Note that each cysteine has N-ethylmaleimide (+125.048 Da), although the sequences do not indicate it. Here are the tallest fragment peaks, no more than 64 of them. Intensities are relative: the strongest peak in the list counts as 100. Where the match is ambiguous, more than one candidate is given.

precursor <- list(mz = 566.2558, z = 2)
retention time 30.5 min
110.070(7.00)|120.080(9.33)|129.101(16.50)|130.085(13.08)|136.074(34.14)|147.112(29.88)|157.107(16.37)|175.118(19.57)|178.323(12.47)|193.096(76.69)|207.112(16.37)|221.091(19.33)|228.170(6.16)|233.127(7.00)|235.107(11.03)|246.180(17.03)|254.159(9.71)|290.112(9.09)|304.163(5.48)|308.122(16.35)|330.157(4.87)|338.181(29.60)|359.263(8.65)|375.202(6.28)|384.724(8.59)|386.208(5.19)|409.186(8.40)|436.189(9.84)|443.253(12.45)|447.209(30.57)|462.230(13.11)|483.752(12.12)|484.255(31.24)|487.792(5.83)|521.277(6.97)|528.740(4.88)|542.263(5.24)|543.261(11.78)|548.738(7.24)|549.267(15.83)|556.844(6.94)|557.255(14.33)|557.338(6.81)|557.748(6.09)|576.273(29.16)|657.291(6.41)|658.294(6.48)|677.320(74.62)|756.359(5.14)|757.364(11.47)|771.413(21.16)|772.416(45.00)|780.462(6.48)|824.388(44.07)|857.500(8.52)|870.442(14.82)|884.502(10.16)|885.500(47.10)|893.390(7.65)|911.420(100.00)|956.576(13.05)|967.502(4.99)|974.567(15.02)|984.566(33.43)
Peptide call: GYSFTNSAER
Probability: 99%
Formula: C48H70N14O18 | Calculated monoisotopic mass: 1130.4993 Da | Backbone bonds with an ion: 8 of 9 | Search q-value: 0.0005 | Neutral mass: 1130.497 Da
Peak identities:
ion	m/z
imm(F)	120.080
imm(Y)	136.074
y1-H2O	157.107
y1	175.118
a2	193.096
internal SF-CO	207.112
b2	221.091
internal SF	235.107
b3-H2O	290.112
y2	304.163
b3	308.122
y6-H2O²⁺	330.157
y3	375.202
y8-H2O²⁺	447.209
y4	462.230
y9-H2O²⁺	528.740
precursor-H2O²⁺	557.255
precursor-NH3²⁺	557.748
y5	576.273
y6	677.320
y7	824.388
y8	911.420

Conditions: Organisms in this study: Yarrowia lipolytica and Rhodotorula toruloides. Sample details: strain: IFO0880; material: cells; method: label-free data-dependent acquisition, Orbitrap Fusion Lumos. Enzyme: trypsin. Fragmented using HCD.